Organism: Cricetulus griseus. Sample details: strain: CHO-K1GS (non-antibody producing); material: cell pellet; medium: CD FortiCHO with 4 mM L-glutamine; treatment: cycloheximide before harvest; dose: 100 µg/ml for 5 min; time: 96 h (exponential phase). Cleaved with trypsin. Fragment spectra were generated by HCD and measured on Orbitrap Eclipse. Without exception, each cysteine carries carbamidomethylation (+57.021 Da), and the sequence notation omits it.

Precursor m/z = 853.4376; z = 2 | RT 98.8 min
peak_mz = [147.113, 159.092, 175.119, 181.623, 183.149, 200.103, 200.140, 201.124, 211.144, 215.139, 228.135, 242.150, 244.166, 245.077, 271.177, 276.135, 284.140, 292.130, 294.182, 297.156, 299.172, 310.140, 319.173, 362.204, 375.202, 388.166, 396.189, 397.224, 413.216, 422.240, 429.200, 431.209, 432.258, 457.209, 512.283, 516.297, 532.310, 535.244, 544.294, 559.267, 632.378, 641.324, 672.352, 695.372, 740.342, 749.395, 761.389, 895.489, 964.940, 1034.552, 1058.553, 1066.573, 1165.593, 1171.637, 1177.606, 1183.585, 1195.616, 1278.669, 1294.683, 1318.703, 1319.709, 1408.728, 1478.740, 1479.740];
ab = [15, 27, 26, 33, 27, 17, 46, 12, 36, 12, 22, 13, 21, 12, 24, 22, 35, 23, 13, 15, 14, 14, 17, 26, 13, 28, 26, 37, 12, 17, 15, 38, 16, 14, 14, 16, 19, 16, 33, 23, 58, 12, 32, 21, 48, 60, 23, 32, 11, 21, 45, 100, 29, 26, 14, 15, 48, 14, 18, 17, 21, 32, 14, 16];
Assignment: NLCFLYSLYGISQK
Match confidence: very strong, 99%
PTMs: only the fixed ones
Bonds covered: 9 of 13
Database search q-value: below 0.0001
Neutral mass: 1704.861 Da
Fragment ions: 147.113 is y1 +K, 362.204 is y3 +SQ, 532.310 is y5 +GI, 695.372 is y6 +Y, 895.489 is y8 +SL, 1058.553 is y9 +Y, 1171.637 is y10 +L, 1318.703 is y11 +F, 1478.740 is y12 +C, 228.135 is b2 +NL, 388.166 is b3 +C, 200.140 is a2, 1319.709 is y11 isotope, 1479.740 is y12 isotope